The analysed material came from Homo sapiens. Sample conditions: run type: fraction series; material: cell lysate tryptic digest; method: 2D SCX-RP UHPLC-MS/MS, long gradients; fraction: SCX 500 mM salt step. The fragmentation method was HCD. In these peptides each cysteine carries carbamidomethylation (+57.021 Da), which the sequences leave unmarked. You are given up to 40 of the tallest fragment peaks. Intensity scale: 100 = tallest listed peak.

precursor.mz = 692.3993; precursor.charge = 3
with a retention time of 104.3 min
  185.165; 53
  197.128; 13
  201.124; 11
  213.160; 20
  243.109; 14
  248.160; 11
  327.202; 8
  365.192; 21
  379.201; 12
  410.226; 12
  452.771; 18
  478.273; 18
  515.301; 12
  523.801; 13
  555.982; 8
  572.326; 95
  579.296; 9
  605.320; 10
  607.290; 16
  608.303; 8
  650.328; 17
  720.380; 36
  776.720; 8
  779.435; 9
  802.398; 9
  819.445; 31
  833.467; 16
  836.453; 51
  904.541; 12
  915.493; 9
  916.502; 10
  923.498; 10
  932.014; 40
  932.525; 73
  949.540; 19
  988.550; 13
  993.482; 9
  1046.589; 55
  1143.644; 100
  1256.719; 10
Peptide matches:
1. VLNQINHLPPLGSTIVMTK | 99%
Mods: none
Formula: C93H159N25O26S
Theoretical neutral mass: 2074.1609 Da
Precursor error: +7.3 ppm
Matched intensity: 80%
Neutral mass: 2074.176 Da
Order not fixed by the main ion series: Q4-H7, S13-I15, T18-K19
Explained peaks: 248.160 y2 | 379.201 y3 | 478.273 y4 | 779.435 y7 | 836.453 y8 | 949.540 y9 | 1046.589 y10 | 523.801 y10++ | 1143.644 y11 | 572.326 y11++ | 1256.719 y12 | 932.014 y17++ | 988.550 y18++ | 213.160 b2 | 327.202 b3 | 819.445 b7 | 410.226 b7++ | 932.525 b8 | 515.301 b9++ | 923.498 y17-NH3++ | 915.493 b8-NH3 | 185.165 a2 | 904.541 a8 | 243.109 internal-NQ | 365.192 internal-INH | 916.502 b8-NH3 isotope